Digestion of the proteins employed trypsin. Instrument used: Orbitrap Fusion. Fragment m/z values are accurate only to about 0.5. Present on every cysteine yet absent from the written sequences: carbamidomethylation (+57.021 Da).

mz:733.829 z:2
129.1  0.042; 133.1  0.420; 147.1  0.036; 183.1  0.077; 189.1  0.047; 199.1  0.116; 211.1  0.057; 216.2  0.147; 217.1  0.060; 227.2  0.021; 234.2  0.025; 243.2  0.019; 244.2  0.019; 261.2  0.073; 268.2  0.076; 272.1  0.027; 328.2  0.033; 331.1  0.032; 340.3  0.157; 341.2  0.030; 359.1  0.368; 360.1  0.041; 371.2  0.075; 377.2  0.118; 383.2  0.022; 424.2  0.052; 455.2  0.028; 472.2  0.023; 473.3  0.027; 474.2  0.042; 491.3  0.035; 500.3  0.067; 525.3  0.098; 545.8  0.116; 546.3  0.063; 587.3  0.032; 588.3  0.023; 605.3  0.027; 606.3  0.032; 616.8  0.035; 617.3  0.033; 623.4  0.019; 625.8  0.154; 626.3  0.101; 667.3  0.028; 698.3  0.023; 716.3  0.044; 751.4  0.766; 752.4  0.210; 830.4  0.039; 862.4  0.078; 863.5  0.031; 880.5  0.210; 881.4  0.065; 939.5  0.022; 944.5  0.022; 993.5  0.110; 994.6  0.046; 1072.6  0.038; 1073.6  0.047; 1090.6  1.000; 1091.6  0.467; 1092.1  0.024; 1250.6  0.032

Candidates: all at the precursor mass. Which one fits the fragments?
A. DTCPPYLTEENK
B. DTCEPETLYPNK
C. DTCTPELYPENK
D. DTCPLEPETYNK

Choice D (DTCPLEPETYNK). Match counts for b and y ions: 10 for A, 8 for B, 8 for C and 16 for D.

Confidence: near certain, 99%
Interpreted peaks: 147.1 = y1; 261.2 = y2; 424.2 = y3; 525.3 = y4; 751.4 = y6; 880.5 = y7; 993.5 = y8; 1090.6 = y9; 545.8 = y9^2; 1250.6 = y10; 625.8 = y10^2; 217.1 = b2; 377.2 = b3; 474.2 = b4; 587.3 = b5; 716.3 = b6; 129.1 = y1-H2O; 243.2 = y2-H2O; 244.2 = y2-NH3; 862.4 = y7-H2O; 1072.6 = y9-H2O; 1073.6 = y9-NH3; 199.1 = b2-H2O; 359.1 = b3-H2O; 698.3 = b6-H2O; 189.1 = a2; 752.4 = y6+i; 881.4 = y7+i; 994.6 = y8+i; 1091.6 = y9+i